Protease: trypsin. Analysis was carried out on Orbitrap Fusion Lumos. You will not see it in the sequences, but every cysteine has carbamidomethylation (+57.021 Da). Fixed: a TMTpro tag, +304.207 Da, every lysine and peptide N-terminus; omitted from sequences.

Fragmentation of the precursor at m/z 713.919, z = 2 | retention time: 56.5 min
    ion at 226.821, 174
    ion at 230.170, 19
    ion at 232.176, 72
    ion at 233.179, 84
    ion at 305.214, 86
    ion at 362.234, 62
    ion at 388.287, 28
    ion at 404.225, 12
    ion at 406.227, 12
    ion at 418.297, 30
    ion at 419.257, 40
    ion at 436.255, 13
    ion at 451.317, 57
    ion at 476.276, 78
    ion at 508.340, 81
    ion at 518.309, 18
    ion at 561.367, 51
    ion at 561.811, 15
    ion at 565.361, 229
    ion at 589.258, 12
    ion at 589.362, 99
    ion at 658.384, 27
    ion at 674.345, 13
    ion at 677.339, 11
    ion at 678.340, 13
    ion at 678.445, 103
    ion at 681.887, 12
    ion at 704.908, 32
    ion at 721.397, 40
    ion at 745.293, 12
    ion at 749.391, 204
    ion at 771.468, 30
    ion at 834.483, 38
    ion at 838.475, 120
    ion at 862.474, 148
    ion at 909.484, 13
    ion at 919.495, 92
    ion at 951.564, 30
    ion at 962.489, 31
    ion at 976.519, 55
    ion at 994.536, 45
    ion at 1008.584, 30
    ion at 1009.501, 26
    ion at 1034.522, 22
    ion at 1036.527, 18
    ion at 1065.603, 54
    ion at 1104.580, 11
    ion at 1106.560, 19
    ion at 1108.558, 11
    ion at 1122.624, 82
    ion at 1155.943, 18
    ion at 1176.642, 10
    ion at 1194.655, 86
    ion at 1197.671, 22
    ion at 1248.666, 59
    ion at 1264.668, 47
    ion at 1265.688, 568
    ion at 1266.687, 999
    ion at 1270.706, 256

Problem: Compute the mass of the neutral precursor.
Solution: (m/z − 1.00728) × 2 = 1425.823 Da.

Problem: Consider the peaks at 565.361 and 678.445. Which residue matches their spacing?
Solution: For a gap of 113.084, the match is leucine or isoleucine (L/I), with residue mass 113.084.

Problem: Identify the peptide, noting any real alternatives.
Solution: GGGLCLGGK
Certainty: 0.99

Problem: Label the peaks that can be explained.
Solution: y1 (451.32) | y2 (508.34) | y3 (565.36) | y4 (678.45) | y5 (838.48) | y6 (951.56) | y7 (1008.58) | y8 (1065.60) | b1 (362.23) | b2 (419.26) | b3 (476.28) | b4 (589.36) | b5 (749.39) | b6 (862.47) | b7 (919.50) | b8 (976.52) | a4 (561.37) | a5 (721.40) | a6 (834.48) | p-18^2 (704.91) | cleaved tag (305.21)

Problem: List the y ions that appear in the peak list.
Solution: y1, y2, y3, y4, y5, y6, y7 and y8.